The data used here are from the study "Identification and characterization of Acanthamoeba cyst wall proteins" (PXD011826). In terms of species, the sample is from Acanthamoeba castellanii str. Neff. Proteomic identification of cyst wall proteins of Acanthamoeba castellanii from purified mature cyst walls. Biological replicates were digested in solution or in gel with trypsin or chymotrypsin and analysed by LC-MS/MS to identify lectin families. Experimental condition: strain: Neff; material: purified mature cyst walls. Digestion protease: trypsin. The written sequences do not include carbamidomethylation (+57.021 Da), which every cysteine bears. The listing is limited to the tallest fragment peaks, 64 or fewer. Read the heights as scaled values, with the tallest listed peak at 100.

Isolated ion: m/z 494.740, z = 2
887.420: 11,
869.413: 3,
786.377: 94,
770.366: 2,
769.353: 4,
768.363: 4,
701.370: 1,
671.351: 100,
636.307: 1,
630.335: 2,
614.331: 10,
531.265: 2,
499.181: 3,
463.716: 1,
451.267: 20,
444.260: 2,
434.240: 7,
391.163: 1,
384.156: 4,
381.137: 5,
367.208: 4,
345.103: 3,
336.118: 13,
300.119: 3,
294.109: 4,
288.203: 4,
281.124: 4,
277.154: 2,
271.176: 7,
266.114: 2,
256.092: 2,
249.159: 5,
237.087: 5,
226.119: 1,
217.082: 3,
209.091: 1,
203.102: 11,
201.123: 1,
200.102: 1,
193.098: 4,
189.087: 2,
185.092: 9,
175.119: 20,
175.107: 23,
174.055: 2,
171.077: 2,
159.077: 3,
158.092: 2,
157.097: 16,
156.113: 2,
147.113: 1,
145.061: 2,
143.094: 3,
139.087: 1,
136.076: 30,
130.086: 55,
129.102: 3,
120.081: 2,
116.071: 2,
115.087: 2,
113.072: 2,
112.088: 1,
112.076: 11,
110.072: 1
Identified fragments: [(175.119, "y1"), (288.203, "y2"), (451.267, "y3"), (614.331, "y4"), (671.351, "y5"), (786.377, "y6"), (887.420, "y7"), (203.102, "b2"), (158.092, "y1-NH3"), (271.176, "y2-NH3"), (434.240, "y3-NH3"), (768.363, "y6-H2O"), (769.353, "y6-NH3"), (869.413, "y7-H2O"), (185.092, "b2-H2O"), (300.119, "b3-H2O"), (175.107, "a2"), (189.087, "internal TD-CO"), (217.082, "internal TD"), (249.159, "internal YL-CO"), (277.154, "internal YL"), (336.118, "internal DGY"), (384.156, "internal GYY"), (499.181, "internal DGYY"), (112.088, "imm. R-NH3"), (136.076, "imm. Y")]
Ranked matches:
- TTDGYYLR (very strong, 99%)
Elemental formula: C44H65N11O15; Bond coverage: 7 of 7; Neutral mass: 987.465 Da